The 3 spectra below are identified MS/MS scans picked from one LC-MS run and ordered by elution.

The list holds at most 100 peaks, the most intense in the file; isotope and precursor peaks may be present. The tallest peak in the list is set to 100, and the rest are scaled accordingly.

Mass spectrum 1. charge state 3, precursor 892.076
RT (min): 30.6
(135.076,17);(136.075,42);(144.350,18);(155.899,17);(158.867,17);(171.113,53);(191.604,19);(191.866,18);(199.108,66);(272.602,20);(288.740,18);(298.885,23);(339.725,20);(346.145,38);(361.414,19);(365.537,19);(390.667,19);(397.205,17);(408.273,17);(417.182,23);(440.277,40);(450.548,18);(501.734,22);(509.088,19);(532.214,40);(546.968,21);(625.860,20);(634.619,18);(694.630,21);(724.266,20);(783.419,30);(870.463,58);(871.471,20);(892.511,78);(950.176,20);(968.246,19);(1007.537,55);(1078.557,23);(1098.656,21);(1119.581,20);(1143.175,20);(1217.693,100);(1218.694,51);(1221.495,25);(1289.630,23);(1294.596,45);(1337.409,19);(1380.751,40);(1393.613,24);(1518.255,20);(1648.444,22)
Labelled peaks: 440.277 [y3], 783.419 [y6], 870.463 [y7], 199.108 [b2], 346.145 [b3], 417.182 [b4], 532.214 [b5], 171.113 [a2], 136.075 [imm Y], 871.471 [y7 isotope]
Rank 1: PTM(ox)ADELYNQDYPIHSVEDRHK
Estimated confidence: very likely, 90%
PTMs: oxidation on M3
Molecular formula: C115H172N32O40S
Protein's organism: Homo sapiens
Order taken from the database: P1-T2, E6-H15, V17-D19, R20-K22

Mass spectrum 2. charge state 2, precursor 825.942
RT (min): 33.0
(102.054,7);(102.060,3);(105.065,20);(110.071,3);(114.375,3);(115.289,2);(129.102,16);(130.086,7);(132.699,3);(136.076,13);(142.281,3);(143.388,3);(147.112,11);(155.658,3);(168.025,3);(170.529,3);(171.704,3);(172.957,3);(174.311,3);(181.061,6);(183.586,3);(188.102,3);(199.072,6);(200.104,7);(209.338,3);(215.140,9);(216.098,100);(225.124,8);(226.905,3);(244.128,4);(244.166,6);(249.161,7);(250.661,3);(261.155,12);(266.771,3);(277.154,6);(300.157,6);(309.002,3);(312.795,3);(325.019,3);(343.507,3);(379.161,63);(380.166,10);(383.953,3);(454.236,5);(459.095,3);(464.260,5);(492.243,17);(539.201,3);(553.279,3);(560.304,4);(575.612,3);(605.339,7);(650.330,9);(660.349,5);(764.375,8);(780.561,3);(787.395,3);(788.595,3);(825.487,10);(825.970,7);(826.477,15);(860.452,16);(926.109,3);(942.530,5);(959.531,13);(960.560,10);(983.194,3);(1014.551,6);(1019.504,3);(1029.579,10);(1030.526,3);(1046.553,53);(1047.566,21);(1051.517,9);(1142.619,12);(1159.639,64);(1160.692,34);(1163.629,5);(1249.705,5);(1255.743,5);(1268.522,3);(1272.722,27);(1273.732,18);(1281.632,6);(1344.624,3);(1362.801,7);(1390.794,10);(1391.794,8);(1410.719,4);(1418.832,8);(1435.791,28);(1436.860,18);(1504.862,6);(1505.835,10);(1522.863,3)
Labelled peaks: 147.112 [y1], 261.155 [y2], 860.452 [y7], 959.531 [y8], 1046.553 [y9], 1159.639 [y10], 1272.722 [y11], 1435.791 [y12], 216.098 [b2], 379.161 [b3], 492.243 [b4], 129.102 [y1-H2O], 130.086 [y1-NH3], 244.128 [y2-NH3], 1142.619 [y10-NH3], 199.072 [b2-NH3], 188.102 [a2], 249.161 [internal YI-CO], 277.154 [internal YI], 102.054 [imm E], 136.076 [imm Y], 380.166 [b3 isotope], 1273.732 [y11 isotope]
Rank 1: SQYILSVSRENLNK
Estimated confidence: near certain, 99%
PTMs: none
Molecular formula: C71H119N21O24
Protein's organism: Homo sapiens
Order taken from the database: S1-Q2, S8-L12

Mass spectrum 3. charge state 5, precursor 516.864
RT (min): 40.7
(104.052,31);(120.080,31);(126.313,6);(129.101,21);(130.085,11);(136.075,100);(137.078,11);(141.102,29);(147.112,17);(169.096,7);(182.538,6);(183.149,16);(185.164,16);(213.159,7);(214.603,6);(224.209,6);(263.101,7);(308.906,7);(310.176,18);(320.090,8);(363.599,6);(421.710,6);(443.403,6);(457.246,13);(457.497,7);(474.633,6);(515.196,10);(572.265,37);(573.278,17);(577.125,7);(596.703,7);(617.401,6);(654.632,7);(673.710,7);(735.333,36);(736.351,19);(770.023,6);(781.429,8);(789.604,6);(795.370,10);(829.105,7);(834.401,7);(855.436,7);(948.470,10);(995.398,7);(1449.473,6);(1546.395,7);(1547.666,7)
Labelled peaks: 147.112 [y1], 310.176 [y2], 457.246 [y3], 572.265 [y4], 735.333 [y5], 834.401 [y6], 169.096 [b2], 129.101 [y1-H2O], 130.085 [y1-NH3], 141.102 [a2], 263.101 [internal DF], 104.052 [imm M], 120.080 [imm F], 136.075 [imm Y], 137.078 [imm Y isotope]
Rank 1: APLALERGLRGTHMENVYDFYK
Estimated confidence: very likely, 90%
PTMs: none
Molecular formula: C116H178N32O33S
Protein's organism: Homo sapiens
Order taken from the database: A1-P2, L3-N16

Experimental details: This sample is of Homo sapiens origin. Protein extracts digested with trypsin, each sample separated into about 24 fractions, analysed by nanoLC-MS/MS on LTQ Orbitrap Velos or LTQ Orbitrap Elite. The protease used was trypsin. Ion dissociation was performed by HCD.